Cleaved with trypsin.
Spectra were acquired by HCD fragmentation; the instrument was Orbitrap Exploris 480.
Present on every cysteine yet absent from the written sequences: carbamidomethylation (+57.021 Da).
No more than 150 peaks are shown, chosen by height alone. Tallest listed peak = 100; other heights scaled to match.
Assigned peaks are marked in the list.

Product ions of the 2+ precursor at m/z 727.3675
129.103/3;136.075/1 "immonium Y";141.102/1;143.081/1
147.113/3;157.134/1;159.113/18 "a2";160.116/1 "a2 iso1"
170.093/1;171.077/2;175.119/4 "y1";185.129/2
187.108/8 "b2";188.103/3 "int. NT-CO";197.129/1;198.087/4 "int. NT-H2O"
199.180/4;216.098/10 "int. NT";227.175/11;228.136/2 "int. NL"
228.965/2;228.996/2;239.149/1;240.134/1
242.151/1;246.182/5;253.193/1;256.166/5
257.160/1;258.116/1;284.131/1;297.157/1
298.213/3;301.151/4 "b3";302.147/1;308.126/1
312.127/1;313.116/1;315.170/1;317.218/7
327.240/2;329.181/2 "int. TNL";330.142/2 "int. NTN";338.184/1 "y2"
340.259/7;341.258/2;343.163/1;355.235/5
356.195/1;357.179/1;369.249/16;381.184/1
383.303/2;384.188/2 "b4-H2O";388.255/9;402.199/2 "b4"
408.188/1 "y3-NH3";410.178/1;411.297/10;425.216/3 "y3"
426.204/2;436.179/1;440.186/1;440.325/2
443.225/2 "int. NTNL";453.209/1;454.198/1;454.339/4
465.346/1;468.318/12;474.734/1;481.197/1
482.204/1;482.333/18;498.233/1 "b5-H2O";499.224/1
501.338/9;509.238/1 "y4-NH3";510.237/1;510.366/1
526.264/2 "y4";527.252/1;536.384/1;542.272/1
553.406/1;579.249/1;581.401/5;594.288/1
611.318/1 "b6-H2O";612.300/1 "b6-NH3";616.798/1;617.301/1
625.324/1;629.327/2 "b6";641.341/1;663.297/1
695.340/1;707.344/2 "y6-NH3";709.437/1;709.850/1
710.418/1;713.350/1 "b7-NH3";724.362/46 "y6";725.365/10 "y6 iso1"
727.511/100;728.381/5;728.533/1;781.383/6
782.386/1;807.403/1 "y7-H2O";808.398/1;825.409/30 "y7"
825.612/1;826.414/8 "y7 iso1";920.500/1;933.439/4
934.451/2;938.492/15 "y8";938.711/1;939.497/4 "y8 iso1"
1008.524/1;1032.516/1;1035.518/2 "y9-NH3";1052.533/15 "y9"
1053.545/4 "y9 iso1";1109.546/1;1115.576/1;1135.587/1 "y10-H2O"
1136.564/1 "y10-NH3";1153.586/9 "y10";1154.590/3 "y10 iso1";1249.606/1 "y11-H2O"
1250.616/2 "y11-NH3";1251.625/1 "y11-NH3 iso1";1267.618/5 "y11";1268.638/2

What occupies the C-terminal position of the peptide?
Arginine (R).

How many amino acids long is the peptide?
Peptide length = 13 residues.

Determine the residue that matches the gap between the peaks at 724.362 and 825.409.
The two peaks differ by 101.047; this matches threonine (T), residue mass 101.048.

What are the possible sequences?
{"SVNTNLTPTTSYR": "99%"}